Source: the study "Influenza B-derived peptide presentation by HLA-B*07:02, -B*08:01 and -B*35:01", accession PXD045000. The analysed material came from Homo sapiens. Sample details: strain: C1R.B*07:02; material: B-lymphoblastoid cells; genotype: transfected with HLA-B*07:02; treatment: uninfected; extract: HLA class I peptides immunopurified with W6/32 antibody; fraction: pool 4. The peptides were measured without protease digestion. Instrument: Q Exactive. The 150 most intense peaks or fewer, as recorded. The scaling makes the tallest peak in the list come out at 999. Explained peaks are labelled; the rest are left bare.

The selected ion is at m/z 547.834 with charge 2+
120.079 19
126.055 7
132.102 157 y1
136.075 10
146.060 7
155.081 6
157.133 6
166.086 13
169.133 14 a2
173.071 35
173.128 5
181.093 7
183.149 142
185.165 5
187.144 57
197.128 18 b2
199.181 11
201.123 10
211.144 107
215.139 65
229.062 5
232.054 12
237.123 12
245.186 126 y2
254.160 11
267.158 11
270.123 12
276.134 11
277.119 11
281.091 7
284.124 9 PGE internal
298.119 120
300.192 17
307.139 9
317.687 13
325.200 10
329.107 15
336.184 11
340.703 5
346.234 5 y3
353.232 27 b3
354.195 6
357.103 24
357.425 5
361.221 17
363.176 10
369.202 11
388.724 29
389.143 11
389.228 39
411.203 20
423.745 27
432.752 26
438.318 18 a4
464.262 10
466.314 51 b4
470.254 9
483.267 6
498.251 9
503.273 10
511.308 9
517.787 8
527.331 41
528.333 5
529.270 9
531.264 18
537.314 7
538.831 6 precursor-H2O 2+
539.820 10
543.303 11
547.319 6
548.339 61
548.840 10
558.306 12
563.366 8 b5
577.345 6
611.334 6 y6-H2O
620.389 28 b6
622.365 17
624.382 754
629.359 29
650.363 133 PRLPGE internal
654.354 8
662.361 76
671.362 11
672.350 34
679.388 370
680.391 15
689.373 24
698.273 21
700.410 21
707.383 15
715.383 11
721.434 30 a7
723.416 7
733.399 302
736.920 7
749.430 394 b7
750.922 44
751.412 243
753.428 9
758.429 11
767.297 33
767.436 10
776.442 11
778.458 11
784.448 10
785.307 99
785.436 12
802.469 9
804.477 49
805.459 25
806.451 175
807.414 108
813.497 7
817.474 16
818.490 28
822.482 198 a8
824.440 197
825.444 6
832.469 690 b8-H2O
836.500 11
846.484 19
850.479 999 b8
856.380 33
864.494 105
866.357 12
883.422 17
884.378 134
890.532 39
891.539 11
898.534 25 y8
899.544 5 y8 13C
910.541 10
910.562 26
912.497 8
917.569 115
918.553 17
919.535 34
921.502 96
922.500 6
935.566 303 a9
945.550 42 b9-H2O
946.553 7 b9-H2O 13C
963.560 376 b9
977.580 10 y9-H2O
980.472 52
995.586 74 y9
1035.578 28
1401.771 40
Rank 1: VPRLPGETLI (almost certain)
Modified residues: none
Formula: C50H87N13O14
Calculated monoisotopic mass: 1093.6495 Da
Explained intensity: 43%
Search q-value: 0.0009
Measured neutral mass: 1093.653 Da
Stretches of unproven order: none